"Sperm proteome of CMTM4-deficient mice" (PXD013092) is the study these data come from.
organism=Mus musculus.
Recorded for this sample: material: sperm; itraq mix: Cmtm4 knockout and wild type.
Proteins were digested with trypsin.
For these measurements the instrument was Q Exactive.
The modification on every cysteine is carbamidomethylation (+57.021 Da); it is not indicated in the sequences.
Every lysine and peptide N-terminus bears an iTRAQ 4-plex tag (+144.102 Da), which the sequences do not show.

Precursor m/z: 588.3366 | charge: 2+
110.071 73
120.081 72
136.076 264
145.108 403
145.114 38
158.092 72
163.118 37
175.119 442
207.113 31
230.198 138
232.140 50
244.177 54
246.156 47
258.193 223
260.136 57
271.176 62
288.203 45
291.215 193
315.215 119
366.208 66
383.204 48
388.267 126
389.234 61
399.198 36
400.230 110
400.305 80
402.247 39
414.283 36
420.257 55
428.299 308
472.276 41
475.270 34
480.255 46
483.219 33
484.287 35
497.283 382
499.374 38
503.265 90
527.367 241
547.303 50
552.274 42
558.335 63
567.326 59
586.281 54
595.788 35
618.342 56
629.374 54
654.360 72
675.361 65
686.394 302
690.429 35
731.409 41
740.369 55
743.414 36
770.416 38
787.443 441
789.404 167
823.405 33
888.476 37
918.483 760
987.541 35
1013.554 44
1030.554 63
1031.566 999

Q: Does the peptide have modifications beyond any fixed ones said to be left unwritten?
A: No reportable modification.

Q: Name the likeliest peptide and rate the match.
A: LMTGAGNVLR (prob. 99%)

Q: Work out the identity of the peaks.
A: 175.12: y1+, 288.20: y2+, 558.34: y5+, 629.37: y6+, 686.39: y7+, 787.44: y8+, 918.48: y9+, 258.19: b1+, 389.23: b2+, 547.30: b4+, 618.34: b5+, 675.36: b6+, 789.40: b7+, 888.48: b8+, 158.09: y1-NH3+, 271.18: y2-NH3+, 484.29: y4-NH3+, 770.42: y8-NH3+, 472.28: b3-H2O+, 230.20: a1+, 145.11: cleaved tag

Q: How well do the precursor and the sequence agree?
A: The calculated value is m/z 588.3380, and the resulting error is -2.4 ppm.

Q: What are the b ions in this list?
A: b1, b2, b4, b5, b6, b7 and b8.

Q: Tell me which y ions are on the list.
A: y1, y2, y5, y6, y7, y8 and y9.

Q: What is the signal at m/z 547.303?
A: Ion: b4+. m/z: 547.303. Corresponds to the first 4 residues (LMTG), charge 1+.